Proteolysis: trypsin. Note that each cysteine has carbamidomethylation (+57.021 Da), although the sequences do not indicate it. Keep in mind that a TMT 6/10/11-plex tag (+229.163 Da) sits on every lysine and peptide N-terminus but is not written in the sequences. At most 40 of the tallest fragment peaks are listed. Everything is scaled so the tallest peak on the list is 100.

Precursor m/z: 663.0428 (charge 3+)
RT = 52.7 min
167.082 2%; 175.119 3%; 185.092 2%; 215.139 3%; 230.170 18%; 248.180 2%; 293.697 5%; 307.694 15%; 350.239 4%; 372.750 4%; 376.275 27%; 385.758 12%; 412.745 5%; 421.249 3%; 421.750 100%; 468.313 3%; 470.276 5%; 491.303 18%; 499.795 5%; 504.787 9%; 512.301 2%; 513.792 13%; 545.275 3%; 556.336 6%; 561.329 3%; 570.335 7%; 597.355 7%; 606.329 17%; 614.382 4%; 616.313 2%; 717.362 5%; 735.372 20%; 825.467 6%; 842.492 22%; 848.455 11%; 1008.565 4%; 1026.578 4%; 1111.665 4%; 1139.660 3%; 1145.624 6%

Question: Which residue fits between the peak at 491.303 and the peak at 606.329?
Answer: Observed 115.026, residue mass 115.027, matched to aspartate (D).

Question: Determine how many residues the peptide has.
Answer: A total of 13 residues.

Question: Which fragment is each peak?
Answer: internal PS-H2O at 167.082, internal PS at 185.092, intact tag at 230.170, b(3)++ at 307.694, y(1) at 376.275, b(5)-H2O++ at 412.745, b(5)++ at 421.750, b(2)-NH3 at 468.313, b(6)++ at 470.276, y(2) at 491.303, b(7)-H2O++ at 504.787, b(7)++ at 513.792, b(8)-H2O++ at 561.329, b(8)++ at 570.335, b(3)-NH3 at 597.355, y(3) at 606.329, b(3) at 614.382, y(4)-H2O at 717.362, y(4) at 735.372, b(5)-NH3 at 825.467, b(5) at 842.492, y(5) at 848.455, b(7)-H2O at 1008.565, b(7) at 1026.578, a(8) at 1111.665, b(8) at 1139.660, y(8) at 1145.624

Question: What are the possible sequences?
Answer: RVEIDPSLLEDDK, secure

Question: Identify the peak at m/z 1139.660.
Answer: That peak, m/z 1139.660, is b(8): the first 8 residues (RVEIDPSL), charge 1+.